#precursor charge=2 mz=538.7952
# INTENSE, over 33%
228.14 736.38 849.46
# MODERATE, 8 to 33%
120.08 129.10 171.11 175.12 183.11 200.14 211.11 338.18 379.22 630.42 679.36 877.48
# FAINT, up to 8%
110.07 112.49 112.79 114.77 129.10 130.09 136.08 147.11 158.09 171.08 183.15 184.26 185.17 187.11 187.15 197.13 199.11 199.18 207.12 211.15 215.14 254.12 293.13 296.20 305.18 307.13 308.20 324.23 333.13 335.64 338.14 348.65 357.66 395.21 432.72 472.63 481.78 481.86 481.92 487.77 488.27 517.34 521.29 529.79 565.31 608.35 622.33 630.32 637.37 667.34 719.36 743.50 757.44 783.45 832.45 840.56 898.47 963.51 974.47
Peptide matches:
1) LNIGGGGLGYR - near certain
Elemental formula: C47H77N15O14; Precursor mass error: -1.5 ppm; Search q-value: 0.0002; Source protein: ATP-dependent RNA helicase DDX42 (DDX42, Q86XP3); Location: 651-661; Taxon: Homo sapiens; Neutral mass: 1075.576 Da; Order taken from the database: G7-L8
Fragment matches: imm Y 136.08; y1-NH3 158.09; internal IG 171.11; y1 175.12; a2 200.14; b2-NH3 211.11; b2 228.14; y2 338.18; y3 395.21; parent-H2O²⁺ 529.79; y5 565.31; y6 622.33; y7 679.36; y8-NH3 719.36; y8 736.38; y9 849.46; y10 963.51

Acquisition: Source species: Homo sapiens. The sample: material: immortalized podocytes, streptavidin pulldown; treatment: BioID bait Rac1; genotype: wild type. The digestion used trypsin. The instrument in this experiment was Orbitrap Fusion.